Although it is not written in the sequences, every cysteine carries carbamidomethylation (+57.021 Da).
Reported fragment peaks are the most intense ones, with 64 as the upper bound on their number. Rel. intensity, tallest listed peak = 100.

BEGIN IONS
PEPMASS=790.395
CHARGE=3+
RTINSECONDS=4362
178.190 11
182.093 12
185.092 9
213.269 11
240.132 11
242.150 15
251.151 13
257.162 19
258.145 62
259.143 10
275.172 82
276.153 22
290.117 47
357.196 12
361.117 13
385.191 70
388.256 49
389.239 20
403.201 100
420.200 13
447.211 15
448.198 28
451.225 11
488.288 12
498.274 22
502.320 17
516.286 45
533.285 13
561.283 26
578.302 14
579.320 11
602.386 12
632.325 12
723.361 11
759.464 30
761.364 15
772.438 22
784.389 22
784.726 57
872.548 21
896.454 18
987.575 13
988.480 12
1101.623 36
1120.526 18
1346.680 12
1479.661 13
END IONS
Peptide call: QAQHLAETGSNMNDLKELLEK - 0.90
Chemical formula: C99H165N29O36S | Theoretical neutral mass: 2368.1693 Da | Explained intensity: 41% | Bond coverage: 9 of 20 | Protein: Superkiller complex protein 3 (SKIC3, Q6PGP7) | Position in protein: 789-809 | Protein's organism: Homo sapiens | Stretches of unproven order: Q1-L5, A6-S10, N11-M12, K16-E17, E20-K21
What each peak is:
* 276.153 = y2
* 389.239 = y3
* 502.320 = y4
* 759.464 = y6
* 872.548 = y7
* 987.575 = y8
* 1101.623 = y9
* 1346.680 = y11
* 896.454 = y16++
* 578.302 = b5
* 258.145 = y2-H2O
* 182.093 = b2-H2O
* 447.211 = b4-H2O
* 448.198 = b4-NH3
* 561.283 = b5-NH3
* 632.325 = b6-NH3
* 761.364 = b7-NH3
* 784.389 = precursor-H2O+++
* 784.726 = precursor-NH3+++
* 361.117 = internal-MND

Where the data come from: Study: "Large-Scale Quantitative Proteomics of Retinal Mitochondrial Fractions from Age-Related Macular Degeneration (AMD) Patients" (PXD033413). The sample originates from Homo sapiens. Experimental condition: material: retinal pigment epithelium, organelle-enriched fraction; clinical group: early AMD (Minnesota Grading System stage 2). Proteolysis was carried out with trypsin. Spectra from Orbitrap Fusion Lumos.